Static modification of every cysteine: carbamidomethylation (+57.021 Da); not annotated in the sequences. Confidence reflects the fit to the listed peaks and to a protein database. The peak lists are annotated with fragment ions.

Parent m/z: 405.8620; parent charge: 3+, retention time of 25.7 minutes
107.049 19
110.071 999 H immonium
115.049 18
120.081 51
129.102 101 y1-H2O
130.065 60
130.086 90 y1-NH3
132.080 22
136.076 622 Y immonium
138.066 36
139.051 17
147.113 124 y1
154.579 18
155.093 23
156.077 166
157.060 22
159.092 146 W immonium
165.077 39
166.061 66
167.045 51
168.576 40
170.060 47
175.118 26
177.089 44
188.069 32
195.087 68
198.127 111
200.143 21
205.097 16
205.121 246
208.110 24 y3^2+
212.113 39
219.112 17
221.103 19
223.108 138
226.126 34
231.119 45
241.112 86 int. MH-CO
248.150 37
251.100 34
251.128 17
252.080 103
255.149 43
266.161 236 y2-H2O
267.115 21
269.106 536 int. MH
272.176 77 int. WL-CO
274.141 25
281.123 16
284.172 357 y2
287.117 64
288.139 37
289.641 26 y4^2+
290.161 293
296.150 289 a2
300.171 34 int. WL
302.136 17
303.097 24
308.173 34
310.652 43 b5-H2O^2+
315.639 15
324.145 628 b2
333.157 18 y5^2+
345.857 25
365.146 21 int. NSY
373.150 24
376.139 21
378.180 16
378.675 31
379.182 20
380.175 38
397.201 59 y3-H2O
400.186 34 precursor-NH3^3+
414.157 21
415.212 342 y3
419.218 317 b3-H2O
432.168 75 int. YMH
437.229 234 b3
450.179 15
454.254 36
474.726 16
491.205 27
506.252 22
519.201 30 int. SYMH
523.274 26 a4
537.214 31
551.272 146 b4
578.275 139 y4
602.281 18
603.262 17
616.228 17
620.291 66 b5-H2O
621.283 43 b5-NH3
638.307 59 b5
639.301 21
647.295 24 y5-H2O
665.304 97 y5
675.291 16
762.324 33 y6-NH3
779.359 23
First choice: HWLNSYMHK
Reliability: very strong
PTMs: none | Calculated mass: 1214.5655 Da | Neutral mass: 1214.564 Da | Order taken from the database: H1-W2

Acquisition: Experimental condition: run type: standard. The fragments were produced by HCD. Origin: chemical peptide synthesis.